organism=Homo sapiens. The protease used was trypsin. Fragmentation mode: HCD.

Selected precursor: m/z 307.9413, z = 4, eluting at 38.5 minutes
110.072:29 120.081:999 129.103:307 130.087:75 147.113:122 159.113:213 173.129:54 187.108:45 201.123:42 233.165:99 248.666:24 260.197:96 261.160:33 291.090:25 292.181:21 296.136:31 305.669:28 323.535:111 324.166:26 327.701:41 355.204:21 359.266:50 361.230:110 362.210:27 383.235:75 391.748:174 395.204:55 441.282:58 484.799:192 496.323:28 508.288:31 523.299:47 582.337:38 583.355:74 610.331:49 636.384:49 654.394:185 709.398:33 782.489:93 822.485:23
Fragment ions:
| m/z | ion |
|---|---|
| 110.072 | imm. H |
| 120.081 | imm. F |
| 129.103 | y1-H2O |
| 130.087 | y1-NH3 |
| 147.113 | y1 |
| 159.113 | int. SV-CO |
| 173.129 | int. LS-CO |
| 187.108 | int. SV |
| 201.123 | int. LS |
| 233.165 | a2 |
| 248.666 | y4^2 |
| 260.197 | y2 |
| 261.160 | b2 |
| 292.181 | y5^2 |
| 296.136 | int. ASH |
| 323.535 | y9^3 |
| 324.166 | int. SHV |
| 327.701 | y6^2 |
| 359.266 | y3 |
| 361.230 | y10^3 |
| 383.235 | y7-NH3^2 |
| 391.748 | y7^2 |
| 395.204 | int. ASHV |
| 441.282 | y8^2 |
| 484.799 | y9^2 |
| 496.323 | y4 |
| 583.355 | y5 |
| 636.384 | y6-H2O |
| 654.394 | y6 |
| 782.489 | y7 |
First choice: FLSVKASHVLK
Reliability: secure, 99%
Modified residues: none
Chemical formula: C58H97N15O14
Calculated monoisotopic mass: 1227.7339 Da
Error: +1.7 ppm
Backbone bonds with an ion: 10 of 10
Organism: Homo sapiens